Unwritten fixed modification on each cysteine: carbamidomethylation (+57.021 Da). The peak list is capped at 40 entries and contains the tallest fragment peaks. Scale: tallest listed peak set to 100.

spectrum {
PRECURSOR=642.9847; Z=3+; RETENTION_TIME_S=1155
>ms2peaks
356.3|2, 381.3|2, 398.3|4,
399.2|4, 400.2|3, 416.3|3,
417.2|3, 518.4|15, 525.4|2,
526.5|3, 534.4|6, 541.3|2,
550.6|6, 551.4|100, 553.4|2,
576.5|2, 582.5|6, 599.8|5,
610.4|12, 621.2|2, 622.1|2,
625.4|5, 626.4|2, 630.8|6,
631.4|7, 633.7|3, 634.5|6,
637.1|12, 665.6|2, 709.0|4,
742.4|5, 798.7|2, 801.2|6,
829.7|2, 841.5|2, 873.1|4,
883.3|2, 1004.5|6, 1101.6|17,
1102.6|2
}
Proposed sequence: (pyro)-QASGPSSSGAATTVSEKPGPK (probable, 90%)
Chemical formula: C80H131N23O32; Calculated mass: 1925.9330 Da; Neutral mass: 1925.932 Da; Residues the ladder does not order: Q1-A2, S3-G4, P5-S6, S7-T13, V14-E16, K17-K21
What each peak is: y5+ (526.5), y15++ (709.0), y17++ (801.2), y8+ (841.5), y19++ (873.1)

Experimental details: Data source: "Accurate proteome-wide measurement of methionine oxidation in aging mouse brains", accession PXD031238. Species: Mus musculus. Digestion enzyme: trypsin. Instrument: Orbitrap Fusion Lumos, CID. The fragment scans are low resolution (about ±0.5 m/z).